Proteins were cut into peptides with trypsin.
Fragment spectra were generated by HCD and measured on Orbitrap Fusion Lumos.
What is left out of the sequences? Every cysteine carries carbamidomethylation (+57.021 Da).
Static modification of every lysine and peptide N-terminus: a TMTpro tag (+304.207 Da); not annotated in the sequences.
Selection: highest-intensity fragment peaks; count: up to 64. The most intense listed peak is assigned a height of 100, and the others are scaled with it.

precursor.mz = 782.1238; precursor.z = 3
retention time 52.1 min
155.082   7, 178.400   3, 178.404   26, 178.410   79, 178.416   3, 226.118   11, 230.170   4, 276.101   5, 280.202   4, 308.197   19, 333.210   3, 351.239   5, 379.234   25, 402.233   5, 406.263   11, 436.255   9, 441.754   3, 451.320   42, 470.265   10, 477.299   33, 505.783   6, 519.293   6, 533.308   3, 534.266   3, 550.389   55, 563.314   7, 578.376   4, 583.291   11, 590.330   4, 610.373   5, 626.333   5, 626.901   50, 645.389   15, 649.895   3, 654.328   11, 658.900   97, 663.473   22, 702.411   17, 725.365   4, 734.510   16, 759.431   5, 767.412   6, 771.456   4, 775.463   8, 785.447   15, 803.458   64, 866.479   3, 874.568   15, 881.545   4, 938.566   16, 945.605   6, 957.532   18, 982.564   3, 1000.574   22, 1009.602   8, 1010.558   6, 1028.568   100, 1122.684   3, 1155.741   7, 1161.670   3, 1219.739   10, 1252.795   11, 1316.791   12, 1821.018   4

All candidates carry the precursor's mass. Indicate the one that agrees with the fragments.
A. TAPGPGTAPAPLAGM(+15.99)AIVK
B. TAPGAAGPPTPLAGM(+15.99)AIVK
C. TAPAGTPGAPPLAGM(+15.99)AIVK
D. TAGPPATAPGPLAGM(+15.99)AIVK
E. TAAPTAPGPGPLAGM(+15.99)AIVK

C, which is TAPAGTPGAPPLAGM(+15.99)AIVK. b and y ions matched to peaks: 14 for A, 13 for B, 20 for C, 12 for D and 13 for E.

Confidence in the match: 0.99
Identified fragments: 451.320: y1, 550.389: y2, 663.473: y3, 734.510: y4, 881.545: y5, 938.566: y6, 1009.602: y7, 1122.684: y8, 1219.739: y9, 610.373: y9^2+, 1316.791: y10, 658.900: y10^2+, 771.456: y13^2+, 406.263: b1, 477.299: b2, 645.389: b4, 702.411: b5, 803.458: b6, 957.532: b8, 1028.568: b9, 874.568: y6-64, 945.605: y7-64, 1155.741: y9-64, 578.376: y9-64^2+, 1252.795: y10-64, 626.901: y10-64^2+, 785.447: b6-18, 1010.558: b9-18, 775.463: a6, 1000.574: a9, 155.082: int(PG), 226.118: int(PAG), 276.101: int(AGM(+15.99)), 308.197: int(PPL), 379.234: int(APPL), 436.255: int(PPLAG), 533.308: int(PGAPPL), 583.291: int(PPLAGM(+15.99))